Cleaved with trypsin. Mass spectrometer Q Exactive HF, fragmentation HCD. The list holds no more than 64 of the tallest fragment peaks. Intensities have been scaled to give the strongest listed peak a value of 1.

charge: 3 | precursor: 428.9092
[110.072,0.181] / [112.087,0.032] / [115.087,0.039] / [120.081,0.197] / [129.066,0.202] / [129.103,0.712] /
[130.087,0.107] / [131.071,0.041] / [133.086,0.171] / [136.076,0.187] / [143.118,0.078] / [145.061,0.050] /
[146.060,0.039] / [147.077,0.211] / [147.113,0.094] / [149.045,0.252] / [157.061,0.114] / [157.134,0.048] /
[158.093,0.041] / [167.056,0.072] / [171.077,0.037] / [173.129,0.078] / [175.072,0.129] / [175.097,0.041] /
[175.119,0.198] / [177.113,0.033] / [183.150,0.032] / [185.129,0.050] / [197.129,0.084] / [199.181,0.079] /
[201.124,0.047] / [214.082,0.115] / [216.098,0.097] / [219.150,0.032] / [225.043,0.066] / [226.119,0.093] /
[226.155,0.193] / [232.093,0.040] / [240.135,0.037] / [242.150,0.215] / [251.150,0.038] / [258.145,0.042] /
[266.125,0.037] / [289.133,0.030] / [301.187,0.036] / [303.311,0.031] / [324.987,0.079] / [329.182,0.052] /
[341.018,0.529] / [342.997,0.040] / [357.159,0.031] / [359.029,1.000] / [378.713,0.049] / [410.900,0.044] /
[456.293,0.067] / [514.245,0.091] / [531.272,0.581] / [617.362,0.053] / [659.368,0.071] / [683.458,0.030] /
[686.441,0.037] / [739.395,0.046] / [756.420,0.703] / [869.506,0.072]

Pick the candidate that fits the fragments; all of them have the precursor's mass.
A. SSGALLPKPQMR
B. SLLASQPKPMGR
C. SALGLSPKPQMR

Option A. Matched b and y ions stand at 8 for A, 2 for B and 6 for C.

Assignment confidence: high
Fragment annotation: {"y1": 175.12, "y4": 531.27, "y5": 659.37, "y6": 756.42, "y6(2+)": 378.71, "y7": 869.51, "b2": 175.07, "b3": 232.09, "y1-17": 158.09, "y2-17": 289.13, "y4-17": 514.25, "y6-17": 739.40, "b2-18": 157.06, "b3-18": 214.08, "a2": 147.08, "int SGA": 216.10, "int GAL": 242.15, "int SGAL": 329.18, "int PQM": 357.16, "Imm-R-17": 112.09}